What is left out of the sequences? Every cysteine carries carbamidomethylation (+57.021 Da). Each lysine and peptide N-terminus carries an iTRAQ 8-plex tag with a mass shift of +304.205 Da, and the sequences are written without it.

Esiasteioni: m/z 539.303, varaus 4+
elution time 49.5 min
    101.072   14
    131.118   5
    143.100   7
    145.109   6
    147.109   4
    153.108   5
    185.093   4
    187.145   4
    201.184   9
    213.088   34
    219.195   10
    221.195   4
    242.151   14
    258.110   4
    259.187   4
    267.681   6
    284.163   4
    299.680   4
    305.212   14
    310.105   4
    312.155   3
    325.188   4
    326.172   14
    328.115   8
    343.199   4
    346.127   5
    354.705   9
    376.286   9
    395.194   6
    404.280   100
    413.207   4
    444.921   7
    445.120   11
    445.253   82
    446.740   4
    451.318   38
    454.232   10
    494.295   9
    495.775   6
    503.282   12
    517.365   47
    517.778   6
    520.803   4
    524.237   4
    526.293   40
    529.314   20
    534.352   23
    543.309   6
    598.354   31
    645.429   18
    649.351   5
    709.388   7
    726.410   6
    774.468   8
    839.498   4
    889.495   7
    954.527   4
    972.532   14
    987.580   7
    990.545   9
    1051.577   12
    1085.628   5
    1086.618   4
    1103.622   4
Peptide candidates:
- VLQEDTLPDLQM[Oxidation]K, 99%
Elemental formula: C80[13C]14H160N22[15N]2O30S
Calculated monoisotopic mass: 2153.1863 Da
Matched intensity: 67%
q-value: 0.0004
From protein: Basigin (Bsg, P26453)
Stretches of unproven order: none
Peak assignments: [(451.318, "y1"), (598.354, "y2"), (299.680, "y2(2+)"), (726.410, "y3"), (839.498, "y4"), (954.527, "y5"), (1051.577, "y6"), (526.293, "y6(2+)"), (404.280, "b1"), (517.365, "b2"), (645.429, "b3"), (774.468, "b4"), (889.495, "b5"), (990.545, "b6"), (1103.622, "b7"), (534.352, "y2-CH4SO"), (267.681, "y2-CH4SO(2+)"), (709.388, "y3-NH3"), (987.580, "y6-CH4SO"), (494.295, "y6-CH4SO(2+)"), (517.778, "y6-NH3(2+)"), (972.532, "b6-H2O"), (376.286, "a1"), (185.093, "PD-CO internal"), (213.088, "PD internal"), (242.151, "LQ internal"), (258.110, "QE internal"), (326.172, "LPD internal"), (328.115, "EDT-H2O internal"), (346.127, "EDT internal"), (454.232, "PDLQ internal"), (101.072, "Q immonium"), (305.212, "tag ion")]

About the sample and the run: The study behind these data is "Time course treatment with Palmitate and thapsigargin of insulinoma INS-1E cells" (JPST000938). This one is from Rattus rattus. Digestion of the proteins employed trypsin. The fragmentation method was HCD, and the measurements were made on LTQ Orbitrap Velos.